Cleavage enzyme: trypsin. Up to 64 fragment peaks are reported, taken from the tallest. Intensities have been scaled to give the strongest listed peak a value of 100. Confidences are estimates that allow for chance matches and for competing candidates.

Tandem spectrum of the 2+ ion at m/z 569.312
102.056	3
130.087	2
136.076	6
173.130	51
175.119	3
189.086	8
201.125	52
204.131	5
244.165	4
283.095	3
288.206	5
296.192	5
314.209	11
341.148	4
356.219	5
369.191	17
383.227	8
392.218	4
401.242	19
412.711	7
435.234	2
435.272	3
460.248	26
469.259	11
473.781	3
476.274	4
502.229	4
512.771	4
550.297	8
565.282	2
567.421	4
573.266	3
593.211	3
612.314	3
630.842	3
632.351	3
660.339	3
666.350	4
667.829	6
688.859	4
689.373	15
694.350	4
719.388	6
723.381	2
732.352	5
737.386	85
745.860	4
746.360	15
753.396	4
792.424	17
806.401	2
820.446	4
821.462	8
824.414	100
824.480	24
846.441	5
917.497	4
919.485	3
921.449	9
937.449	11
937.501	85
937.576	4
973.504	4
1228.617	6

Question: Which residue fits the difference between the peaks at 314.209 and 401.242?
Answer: A gap of 87.033 fits serine (S), residue mass 87.032.

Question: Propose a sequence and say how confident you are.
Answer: SLLSPTFTSGK [firm, 99%]

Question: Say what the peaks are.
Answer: 824.414: y8 | 737.386: y7 | 937.501: y9 | 201.125: b2 | 173.130: a2 | 460.248: y9-H2O++ | 401.242: b4 | 369.191: y7++ | 314.209: b3 | 469.259: y9++ | 189.086: int(TS) | 383.227: b4-H2O | 412.711: y8++ | 204.131: y2 | 296.192: b3-H2O | 392.218: y4 | 973.504: b10-H2O | 919.485: y9-H2O | 130.087: y1-NH3 | 806.401: y8-H2O

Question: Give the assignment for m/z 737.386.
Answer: The ion at m/z 737.386 is y7, corresponding to the last 7 residues (PTFTSGK), charge 1+.